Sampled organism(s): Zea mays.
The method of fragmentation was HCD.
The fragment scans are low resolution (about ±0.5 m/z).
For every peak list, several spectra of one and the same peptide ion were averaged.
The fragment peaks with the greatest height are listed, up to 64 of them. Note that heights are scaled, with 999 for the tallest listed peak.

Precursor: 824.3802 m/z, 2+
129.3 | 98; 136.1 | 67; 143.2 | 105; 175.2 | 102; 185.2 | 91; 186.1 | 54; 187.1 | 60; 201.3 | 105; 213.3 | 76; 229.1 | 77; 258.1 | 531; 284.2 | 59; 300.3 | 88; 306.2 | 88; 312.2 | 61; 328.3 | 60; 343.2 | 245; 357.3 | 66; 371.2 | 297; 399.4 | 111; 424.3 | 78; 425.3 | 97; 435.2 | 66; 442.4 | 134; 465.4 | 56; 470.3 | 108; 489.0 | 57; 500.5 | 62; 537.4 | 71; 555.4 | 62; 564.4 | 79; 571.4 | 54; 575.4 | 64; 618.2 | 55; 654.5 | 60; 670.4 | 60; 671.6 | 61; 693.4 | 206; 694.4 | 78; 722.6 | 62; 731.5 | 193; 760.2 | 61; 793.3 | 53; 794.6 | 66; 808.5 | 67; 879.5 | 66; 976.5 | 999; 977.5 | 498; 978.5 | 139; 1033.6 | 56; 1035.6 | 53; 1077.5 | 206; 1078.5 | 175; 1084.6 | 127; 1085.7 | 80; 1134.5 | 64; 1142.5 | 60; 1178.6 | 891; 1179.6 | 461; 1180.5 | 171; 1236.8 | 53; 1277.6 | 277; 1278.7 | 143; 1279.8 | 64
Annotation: 175.2 y1 | 306.2 y2 | 435.2 y3 | 564.4 y4 | 693.4 y5 | 808.5 y6 | 879.5 y7 | 976.5 y8 | 489.0 y8++ | 1077.5 y9 | 1178.6 y10 | 1277.6 y11 | 143.2 b2 | 258.1 b3 | 371.2 b4 | 470.3 b5 | 571.4 b6 | 1084.6 b11 | 654.5 b7-H2O | 343.2 a4 | 442.4 a5 | 694.4 y5 M+1 | 977.5 y8 M+1 | 1078.5 y9 M+1 | 1085.7 b11 M+1 | 1179.6 y10 M+1 | 1278.7 y11 M+1
Match: AADLVTTPADEEEMR (prob. 0.99)
Formula: C67H110N18O28S | Share of listed intensity explained: 69% | Order not fixed by the main ion series: none